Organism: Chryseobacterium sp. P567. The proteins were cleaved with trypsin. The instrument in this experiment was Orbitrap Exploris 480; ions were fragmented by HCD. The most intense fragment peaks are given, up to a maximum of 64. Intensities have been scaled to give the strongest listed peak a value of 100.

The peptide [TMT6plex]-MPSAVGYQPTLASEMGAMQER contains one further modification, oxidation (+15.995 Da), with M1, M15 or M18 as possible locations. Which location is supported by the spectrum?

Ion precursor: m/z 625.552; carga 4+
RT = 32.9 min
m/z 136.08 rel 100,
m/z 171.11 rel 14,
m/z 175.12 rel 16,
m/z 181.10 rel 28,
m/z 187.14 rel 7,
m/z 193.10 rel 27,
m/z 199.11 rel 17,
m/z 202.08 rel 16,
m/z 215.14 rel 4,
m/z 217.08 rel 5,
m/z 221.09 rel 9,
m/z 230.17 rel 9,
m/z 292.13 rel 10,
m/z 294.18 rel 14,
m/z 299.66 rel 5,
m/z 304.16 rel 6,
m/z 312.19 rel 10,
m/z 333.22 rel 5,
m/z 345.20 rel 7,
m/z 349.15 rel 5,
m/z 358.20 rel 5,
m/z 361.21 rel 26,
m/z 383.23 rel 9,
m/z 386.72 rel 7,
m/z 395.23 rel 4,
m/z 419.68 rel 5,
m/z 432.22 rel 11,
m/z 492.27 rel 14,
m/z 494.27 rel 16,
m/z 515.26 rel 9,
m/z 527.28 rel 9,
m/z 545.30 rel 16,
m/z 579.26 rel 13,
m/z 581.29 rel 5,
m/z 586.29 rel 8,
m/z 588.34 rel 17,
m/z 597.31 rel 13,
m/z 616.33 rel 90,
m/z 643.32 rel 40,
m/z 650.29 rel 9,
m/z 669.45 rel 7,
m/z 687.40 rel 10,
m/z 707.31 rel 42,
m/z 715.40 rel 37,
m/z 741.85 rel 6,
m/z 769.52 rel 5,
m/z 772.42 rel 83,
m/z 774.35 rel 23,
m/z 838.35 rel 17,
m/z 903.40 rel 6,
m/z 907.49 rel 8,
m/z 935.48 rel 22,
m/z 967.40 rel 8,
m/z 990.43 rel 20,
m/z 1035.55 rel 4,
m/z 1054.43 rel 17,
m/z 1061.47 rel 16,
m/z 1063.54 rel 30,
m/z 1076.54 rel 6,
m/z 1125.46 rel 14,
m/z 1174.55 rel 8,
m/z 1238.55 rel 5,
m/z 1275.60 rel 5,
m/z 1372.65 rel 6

M18 bears the modification, and the peptide is [TMT6plex]-MPSAVGYQPTLASEMGAM[Oxidation]QER. y4 at 579.26, y5 at 650.29 and y6 at 707.31: consistent with M18, not with M15. M18 accounts for b4 at 616.33, y6 at 707.31 and b6 at 772.42, which M1 cannot do.

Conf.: 99%
Ion assignments: 136.08 [Y immonium]; 171.11 [int(AV)]; 175.12 [y1]; 181.10 [int(PT-18)]; 187.14 [int(TL-28)]; 193.10 [int(GY-28)]; 199.11 [int(PT)]; 215.14 [int(TL)]; 217.08 [int(SE)]; 221.09 [int(GY)]; 230.17 [cleaved tag]; 292.13 [int(YQ)]; 294.18 [int(PTL-18)]; 304.16 [y2]; 312.19 [int(PTL)]; 333.22 [a1]; 349.15 [int(GYQ)]; 361.21 [b1]; 383.23 [int(PTLA)]; 419.68 [y7^2+]; 432.22 [y3]; 515.26 [y4-64]; 527.28 [b3-18]; 545.30 [b3]; 579.26 [y4]; 586.29 [y5-64]; 588.34 [a4]; 616.33 [b4]; 643.32 [y6-64]; 650.29 [y5]; 707.31 [y6]; 715.40 [b5]; 772.42 [b6]; 774.35 [y7-64]; 838.35 [y7]; 903.40 [y8-64]; 907.49 [a7]; 935.48 [b7]; 967.40 [y8]; 990.43 [y9-64]; 1035.55 [a8]; 1054.43 [y9]; 1061.47 [y10-64]; 1063.54 [b8]; 1125.46 [y10]; 1174.55 [y11-64]; 1238.55 [y11]; 1275.60 [y12-64]; 1372.65 [y13-64]